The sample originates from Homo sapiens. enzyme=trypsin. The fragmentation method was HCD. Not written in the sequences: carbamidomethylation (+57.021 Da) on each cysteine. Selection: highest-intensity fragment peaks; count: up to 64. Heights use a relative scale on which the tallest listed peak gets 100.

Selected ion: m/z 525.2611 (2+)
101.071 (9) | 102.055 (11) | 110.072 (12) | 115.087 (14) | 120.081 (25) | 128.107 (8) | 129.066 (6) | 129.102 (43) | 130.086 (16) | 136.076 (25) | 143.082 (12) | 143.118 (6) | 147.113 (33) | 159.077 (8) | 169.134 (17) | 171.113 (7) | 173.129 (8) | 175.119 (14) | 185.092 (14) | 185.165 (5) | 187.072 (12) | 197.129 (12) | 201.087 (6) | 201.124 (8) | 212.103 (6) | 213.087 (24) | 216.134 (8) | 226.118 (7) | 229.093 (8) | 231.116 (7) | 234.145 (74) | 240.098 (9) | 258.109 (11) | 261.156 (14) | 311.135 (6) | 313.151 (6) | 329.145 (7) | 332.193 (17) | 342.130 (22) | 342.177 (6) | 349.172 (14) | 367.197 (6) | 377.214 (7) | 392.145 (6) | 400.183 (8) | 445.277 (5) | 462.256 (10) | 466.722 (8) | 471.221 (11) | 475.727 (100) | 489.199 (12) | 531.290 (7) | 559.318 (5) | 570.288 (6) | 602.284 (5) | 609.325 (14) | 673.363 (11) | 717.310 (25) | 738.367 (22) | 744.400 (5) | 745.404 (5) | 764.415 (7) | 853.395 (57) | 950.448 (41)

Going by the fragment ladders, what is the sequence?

For the precursor at m/z 525.2611 in charge state 2+, the neutral mass is 1048.508 Da.

Starting from water plus a proton (19.018), the y series reads from the C-terminus:
y1 147.113: +128.095 = K
y2 234.145: +87.032 = S
y3 349.172: +115.027 = D
y4 462.256: +113.084 = L/I
y5 609.325: +147.069 = F
y6 738.367: +129.042 = possibly E
y7 853.395: +115.028 = D
y8 950.448: +97.053 = P
From the final y ion to the whole peptide (MH+): 99.07 = V

So far the sequence reads VPD<gap 129.042>FLDSK, with masses in place of the unread parts. L stands for leucine or isoleucine, which have the same mass.

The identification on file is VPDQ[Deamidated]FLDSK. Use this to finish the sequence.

129.042 Da is Q[Deamidated], whose residues add up to 129.043.
Whole peptide: calculated 1048.508 Da, measured 1048.508.

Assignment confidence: very high
Peaks accounted for:
- imm(F), 120.08
- y1-H2O, 129.10
- y1-NH3, 130.09
- y1, 147.11
- a2, 169.13
- internal PD-CO, 185.09
- b2, 197.13
- internal PD, 213.09
- y2-H2O, 216.13
- y2, 234.15
- internal PDQ[Deamidated], 342.13
- y3, 349.17
- internal DQ[Deamidated]F, 392.15
- y4, 462.26
- y8-H2O++, 466.72
- y8++, 475.73
- internal PDQ[Deamidated]F, 489.20
- internal PDQ[Deamidated]FL, 602.28
- y5, 609.33
- internal PDQ[Deamidated]FLD, 717.31
- y6, 738.37
- y7, 853.40
- y8, 950.45